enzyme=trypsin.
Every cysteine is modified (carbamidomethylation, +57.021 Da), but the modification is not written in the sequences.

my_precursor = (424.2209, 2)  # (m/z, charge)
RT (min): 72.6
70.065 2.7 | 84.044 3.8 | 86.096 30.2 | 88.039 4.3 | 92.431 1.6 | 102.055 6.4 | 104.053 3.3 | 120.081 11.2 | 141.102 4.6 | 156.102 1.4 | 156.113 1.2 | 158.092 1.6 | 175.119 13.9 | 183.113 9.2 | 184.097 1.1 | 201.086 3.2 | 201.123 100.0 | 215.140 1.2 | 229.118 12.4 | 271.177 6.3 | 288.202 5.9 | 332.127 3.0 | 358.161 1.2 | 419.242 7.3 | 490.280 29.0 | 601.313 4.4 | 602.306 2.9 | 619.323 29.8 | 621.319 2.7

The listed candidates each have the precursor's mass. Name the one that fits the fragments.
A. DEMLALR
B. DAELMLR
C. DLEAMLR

DLEAMLR, labeled C. Series b and y, matched ions: 2 for A, 3 for B and 7 for C.

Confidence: almost certain, 99%
What each peak is: 84.044 = imm(E-H2O), 86.096 = imm(L/I), 88.039 = a1+, 102.055 = imm(E), 104.053 = imm(M), 158.092 = y1-NH3+, 175.119 = y1+, 201.086 = internal EA, 201.123 = a2+, 229.118 = b2+, 271.177 = y2-NH3+, 288.202 = y2+, 332.127 = internal EAM, 358.161 = b3+, 419.242 = y3+, 490.280 = y4+, 601.313 = y5-H2O+, 619.323 = y5+